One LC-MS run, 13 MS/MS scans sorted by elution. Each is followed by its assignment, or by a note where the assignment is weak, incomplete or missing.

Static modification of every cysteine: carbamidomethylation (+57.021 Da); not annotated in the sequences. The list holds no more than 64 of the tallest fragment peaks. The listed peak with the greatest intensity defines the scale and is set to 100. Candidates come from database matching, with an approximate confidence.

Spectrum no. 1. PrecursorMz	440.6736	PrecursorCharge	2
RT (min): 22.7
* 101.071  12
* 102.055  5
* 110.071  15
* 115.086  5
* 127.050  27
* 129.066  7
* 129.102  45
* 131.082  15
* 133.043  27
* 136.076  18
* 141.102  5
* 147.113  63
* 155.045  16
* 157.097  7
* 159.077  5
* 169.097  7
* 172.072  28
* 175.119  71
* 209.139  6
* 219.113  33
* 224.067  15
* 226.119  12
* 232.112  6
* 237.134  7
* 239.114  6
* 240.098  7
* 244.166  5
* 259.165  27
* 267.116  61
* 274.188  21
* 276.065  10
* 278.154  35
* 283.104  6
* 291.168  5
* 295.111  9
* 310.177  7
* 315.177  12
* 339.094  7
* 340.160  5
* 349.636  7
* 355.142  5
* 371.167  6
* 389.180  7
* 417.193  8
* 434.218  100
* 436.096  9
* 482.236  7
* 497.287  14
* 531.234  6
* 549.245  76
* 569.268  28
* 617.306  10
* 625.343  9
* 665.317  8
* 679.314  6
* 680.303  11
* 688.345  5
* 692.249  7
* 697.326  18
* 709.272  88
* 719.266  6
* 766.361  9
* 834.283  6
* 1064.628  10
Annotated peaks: none made
Best candidate: none found

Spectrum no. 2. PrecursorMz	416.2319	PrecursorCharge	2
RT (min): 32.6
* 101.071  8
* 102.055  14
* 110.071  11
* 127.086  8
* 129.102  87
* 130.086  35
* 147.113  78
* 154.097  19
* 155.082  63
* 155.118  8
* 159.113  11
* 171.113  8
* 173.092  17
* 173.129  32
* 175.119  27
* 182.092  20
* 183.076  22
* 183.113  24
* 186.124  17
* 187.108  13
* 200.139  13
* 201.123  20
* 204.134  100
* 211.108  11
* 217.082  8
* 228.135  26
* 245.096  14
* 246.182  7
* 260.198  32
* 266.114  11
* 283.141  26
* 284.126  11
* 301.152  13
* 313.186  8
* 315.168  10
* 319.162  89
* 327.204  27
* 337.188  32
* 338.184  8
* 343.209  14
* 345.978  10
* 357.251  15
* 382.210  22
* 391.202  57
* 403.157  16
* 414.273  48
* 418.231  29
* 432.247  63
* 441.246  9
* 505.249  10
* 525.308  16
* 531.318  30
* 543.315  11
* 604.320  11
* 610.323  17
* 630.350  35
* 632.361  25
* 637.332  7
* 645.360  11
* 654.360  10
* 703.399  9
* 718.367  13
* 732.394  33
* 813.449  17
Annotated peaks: 147.113: y1; 319.162: y3; 418.231: y4; 531.318: y5; 645.360: y6; 732.394: y7; 187.108: b2; 301.152: b3; 129.102: y1-H2O; 130.086: y1-NH3; 283.141: b3-H2O; 284.126: b3-NH3; 159.113: a2; 315.168: internal SNI
Best candidate: VSNIVGDK (95%)
Protein match: Short-chain dehydrogenase (g.27318, A0A1B6F671)
Looks chimeric with: LNVNPM[Oxidation]K [z=2] - 228.135: b2; 327.204: b3; 391.202: y3; 441.246: b4; 505.249: y4

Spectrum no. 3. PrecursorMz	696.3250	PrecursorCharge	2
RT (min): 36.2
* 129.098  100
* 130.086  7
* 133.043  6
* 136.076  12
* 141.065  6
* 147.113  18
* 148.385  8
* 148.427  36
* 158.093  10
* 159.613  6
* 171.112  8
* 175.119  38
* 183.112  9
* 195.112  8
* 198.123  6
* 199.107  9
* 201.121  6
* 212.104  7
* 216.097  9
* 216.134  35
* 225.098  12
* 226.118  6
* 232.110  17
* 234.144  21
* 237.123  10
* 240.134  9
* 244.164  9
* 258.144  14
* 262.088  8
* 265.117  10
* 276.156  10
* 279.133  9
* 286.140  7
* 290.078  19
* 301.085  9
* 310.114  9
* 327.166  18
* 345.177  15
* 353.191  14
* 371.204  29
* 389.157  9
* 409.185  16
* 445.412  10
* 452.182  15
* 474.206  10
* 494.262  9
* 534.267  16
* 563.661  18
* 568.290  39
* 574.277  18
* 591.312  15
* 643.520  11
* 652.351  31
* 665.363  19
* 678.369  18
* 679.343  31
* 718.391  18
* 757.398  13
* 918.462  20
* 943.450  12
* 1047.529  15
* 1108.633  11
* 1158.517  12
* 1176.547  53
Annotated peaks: none made
Best candidate: no peptide assigned

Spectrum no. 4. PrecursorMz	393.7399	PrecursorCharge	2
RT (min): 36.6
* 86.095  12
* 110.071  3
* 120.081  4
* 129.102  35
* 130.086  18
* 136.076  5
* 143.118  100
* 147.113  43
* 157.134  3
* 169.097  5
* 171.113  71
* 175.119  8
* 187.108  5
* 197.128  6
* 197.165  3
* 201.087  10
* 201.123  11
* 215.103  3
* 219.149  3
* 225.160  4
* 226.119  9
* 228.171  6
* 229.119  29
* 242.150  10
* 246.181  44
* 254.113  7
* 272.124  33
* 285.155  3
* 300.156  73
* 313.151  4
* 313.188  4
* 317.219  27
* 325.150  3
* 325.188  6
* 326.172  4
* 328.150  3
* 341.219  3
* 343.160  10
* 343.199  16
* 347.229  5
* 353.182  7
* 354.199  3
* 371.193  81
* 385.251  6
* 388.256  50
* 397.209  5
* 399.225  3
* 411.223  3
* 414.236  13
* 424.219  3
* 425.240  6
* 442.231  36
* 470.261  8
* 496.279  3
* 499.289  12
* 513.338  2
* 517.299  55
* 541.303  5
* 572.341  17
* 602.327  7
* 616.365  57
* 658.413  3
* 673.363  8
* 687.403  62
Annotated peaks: none made
Best candidate: no reliable match

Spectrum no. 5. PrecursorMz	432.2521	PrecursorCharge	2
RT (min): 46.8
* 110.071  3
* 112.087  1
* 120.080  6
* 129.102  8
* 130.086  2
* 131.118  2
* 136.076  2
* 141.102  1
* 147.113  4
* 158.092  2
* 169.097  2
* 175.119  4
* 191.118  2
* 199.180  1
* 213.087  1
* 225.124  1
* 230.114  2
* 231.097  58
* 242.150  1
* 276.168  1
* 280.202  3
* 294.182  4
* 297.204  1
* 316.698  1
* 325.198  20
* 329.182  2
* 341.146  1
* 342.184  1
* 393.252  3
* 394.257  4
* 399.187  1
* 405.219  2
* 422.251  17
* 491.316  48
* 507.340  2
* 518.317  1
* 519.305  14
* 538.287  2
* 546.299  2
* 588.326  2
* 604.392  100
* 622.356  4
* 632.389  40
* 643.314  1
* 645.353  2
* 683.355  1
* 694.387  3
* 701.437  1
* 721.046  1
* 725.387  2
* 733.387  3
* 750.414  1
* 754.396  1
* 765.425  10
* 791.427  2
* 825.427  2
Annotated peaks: 147.113: y1; 294.182: y2; 393.252: y3; 622.356: y5; 750.414: y6; 242.150: b2; 129.102: y1-H2O; 130.086: y1-NH3; 276.168: y2-H2O; 733.387: y6-NH3; 225.124: b2-NH3; 120.080: immonium F
Best candidate: LQTQVFK (85%); else another sequence or form (15%)
Protein match: Small ribosomal subunit protein uS4 (g.16940, A0A1B6EUK0)

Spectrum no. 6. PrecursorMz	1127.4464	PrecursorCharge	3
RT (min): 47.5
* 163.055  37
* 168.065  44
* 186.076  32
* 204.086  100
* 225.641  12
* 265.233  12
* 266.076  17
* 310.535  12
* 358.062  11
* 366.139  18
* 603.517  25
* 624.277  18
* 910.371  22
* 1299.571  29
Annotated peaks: none made
Best candidate: no confident match

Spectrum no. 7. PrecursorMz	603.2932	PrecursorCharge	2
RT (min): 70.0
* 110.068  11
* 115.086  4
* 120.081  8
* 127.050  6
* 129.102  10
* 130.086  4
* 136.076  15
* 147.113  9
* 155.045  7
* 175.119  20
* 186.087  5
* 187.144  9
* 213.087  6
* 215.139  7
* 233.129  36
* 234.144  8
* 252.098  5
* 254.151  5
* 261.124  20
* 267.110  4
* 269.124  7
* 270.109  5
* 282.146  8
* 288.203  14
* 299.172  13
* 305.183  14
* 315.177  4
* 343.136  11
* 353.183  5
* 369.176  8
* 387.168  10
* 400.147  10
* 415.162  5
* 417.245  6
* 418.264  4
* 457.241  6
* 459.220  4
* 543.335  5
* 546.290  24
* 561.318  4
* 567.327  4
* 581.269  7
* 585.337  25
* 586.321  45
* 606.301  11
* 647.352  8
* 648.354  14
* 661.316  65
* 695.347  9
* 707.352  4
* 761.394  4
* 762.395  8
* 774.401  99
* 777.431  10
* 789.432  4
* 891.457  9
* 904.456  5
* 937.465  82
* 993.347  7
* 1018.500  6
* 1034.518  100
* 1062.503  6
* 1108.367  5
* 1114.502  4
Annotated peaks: none made
Best candidate: no peptide assigned

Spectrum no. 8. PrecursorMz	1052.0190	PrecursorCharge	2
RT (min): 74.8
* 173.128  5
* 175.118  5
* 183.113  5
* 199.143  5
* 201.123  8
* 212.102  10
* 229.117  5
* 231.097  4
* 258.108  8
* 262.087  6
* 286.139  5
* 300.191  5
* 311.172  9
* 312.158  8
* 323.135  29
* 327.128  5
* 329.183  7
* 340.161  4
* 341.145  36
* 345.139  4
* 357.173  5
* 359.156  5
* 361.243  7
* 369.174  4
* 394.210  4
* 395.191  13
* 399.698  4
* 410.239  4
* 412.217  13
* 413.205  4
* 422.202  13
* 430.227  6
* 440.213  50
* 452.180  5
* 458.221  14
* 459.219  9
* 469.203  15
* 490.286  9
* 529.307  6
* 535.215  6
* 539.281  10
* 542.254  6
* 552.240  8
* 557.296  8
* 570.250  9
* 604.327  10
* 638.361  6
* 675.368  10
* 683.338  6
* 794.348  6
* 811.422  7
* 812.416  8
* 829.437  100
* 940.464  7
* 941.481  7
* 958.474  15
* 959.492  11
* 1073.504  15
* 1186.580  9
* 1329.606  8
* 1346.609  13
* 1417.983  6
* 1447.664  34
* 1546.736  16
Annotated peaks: none made
Best candidate: unidentified

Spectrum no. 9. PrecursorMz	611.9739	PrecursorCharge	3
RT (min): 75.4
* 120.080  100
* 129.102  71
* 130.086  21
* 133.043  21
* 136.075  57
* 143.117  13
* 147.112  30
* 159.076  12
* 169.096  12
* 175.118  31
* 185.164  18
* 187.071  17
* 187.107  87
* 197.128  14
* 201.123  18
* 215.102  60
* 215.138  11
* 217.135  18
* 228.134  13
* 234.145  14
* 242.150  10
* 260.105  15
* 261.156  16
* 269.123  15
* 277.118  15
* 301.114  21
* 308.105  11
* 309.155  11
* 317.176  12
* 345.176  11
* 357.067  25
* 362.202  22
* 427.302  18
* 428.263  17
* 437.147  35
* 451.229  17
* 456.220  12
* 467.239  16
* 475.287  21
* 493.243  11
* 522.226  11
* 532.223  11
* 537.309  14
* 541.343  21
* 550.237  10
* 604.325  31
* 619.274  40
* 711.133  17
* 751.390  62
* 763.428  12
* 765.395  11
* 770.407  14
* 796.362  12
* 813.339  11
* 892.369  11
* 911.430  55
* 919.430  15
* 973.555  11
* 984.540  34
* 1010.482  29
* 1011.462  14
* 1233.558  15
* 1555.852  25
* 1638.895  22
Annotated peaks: none made
Best candidate: unidentified

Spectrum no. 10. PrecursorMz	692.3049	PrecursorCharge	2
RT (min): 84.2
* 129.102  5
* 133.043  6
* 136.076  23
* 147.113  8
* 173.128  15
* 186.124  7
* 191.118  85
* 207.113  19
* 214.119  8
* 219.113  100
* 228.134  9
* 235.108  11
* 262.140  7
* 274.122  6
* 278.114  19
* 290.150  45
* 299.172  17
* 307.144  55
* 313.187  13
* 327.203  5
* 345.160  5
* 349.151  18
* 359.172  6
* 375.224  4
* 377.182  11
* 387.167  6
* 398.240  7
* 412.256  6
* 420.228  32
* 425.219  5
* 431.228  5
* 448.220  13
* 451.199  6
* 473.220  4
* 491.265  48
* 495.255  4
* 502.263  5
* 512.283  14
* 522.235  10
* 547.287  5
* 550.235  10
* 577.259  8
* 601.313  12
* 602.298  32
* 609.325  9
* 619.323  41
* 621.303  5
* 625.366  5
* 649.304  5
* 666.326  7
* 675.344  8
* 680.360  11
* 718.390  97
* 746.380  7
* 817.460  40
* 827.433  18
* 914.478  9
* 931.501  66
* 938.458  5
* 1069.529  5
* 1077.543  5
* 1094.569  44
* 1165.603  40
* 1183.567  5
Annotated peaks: none made
Best candidate: no reliable match
Seems to contain ions of: AFAYNVVQALCK [z=2] - 147.113: y1; 219.113: b2; 290.150: b3; 307.144: y2; 420.228: y3; 491.265: y4; 619.323: y5; 666.326: b6; 718.390: y6; 817.460: y7; 931.501: y8; 1094.569: y9; 1165.603: y10

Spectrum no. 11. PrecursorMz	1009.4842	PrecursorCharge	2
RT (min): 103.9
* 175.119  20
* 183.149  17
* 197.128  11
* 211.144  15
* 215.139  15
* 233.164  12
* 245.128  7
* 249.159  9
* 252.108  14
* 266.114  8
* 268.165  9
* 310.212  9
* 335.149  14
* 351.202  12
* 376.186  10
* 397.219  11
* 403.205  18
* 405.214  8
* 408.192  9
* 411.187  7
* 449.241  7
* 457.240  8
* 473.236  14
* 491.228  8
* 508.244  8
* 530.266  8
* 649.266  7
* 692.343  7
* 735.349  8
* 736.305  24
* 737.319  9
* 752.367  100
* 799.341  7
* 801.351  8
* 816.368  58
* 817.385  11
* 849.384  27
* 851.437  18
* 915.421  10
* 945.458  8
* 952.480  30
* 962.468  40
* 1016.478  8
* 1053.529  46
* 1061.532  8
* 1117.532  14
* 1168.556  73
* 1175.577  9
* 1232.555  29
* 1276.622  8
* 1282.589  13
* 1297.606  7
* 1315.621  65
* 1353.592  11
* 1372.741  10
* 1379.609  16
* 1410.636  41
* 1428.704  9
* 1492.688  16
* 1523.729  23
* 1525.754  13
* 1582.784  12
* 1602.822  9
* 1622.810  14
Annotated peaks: 175.119: y1; 816.368: y6; 915.421: y7; 1016.478: y8; 1117.532: y9; 1232.555: y10; 1379.609: y11; 1492.688: y12; 245.128: y2-NH3; 752.367: y6-CH4SO; 799.341: y6-NH3; 851.437: y7-CH4SO; 952.480: y8-CH4SO; 1053.529: y9-CH4SO; 1168.556: y10-CH4SO; 1315.621: y11-CH4SO; 1525.754: y13-CH4SO; 1582.784: y14-CH4SO; 411.187: b4-H2O; 508.244: b5-H2O; 1428.704: b13-H2O; 215.139: a2; 268.165: internal GPL; 376.186: internal LFD; 408.192: internal PFY; 473.236: internal PLFD
Best candidate: ELEGPLFDTTVPFYM[Oxidation]SR (98%)
Protein match: glutathione transferase (g.12211, A0A1B6FHP4)

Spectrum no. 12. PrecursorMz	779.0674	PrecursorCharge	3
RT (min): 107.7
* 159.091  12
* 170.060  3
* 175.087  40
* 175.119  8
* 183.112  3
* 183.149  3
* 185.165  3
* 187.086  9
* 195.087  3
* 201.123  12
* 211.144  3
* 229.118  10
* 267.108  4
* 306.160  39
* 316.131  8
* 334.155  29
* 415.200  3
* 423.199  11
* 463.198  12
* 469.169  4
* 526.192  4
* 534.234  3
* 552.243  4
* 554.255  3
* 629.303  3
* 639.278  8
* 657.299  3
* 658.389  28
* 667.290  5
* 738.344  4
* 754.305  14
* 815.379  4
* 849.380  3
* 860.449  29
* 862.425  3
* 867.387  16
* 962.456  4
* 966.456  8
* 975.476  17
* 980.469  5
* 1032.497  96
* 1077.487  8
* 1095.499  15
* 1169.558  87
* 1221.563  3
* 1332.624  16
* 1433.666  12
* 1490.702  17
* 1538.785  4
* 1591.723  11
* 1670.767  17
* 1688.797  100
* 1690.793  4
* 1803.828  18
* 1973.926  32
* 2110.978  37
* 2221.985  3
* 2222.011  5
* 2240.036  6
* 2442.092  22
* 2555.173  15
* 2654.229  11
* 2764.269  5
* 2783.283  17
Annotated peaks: none made
Best candidate: no reliable match
Seems to contain ions of: FWEVISDEHGIDPTGTYHGDSDLQLER [z=4] - 175.119: y1; 334.155: b2; 463.198: b3; 658.389: y5; 860.449: y7; 975.476: y8; 1032.497: y9; 1169.558: y10; 1332.624: y11; 1433.666: y12; 1688.797: y15; 1973.926: y18; 2110.978: y19; 2442.092: y22; 2555.173: y23; 2654.229: y24; 2783.283: y25

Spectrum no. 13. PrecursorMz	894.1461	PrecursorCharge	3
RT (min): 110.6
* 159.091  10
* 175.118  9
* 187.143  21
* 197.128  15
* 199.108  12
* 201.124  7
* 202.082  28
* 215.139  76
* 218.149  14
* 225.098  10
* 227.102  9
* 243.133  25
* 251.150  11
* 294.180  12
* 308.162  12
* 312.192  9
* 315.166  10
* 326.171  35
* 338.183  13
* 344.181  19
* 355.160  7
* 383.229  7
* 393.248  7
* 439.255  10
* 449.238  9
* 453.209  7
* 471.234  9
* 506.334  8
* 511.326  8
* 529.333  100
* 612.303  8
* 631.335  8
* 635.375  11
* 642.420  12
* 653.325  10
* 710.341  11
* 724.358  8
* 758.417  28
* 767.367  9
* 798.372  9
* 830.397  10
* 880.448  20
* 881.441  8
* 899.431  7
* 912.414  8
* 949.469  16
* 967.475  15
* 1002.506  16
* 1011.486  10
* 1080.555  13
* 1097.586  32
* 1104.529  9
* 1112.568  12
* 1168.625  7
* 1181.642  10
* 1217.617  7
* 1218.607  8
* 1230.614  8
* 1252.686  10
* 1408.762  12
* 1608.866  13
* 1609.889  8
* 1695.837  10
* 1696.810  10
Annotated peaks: none made
Best candidate: none found

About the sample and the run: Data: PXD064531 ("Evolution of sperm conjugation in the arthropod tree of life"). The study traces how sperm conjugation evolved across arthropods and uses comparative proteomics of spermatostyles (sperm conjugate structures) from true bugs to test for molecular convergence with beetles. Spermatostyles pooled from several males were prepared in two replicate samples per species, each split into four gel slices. Enzyme: trypsin. Instrument for these spectra: Orbitrap Fusion Lumos.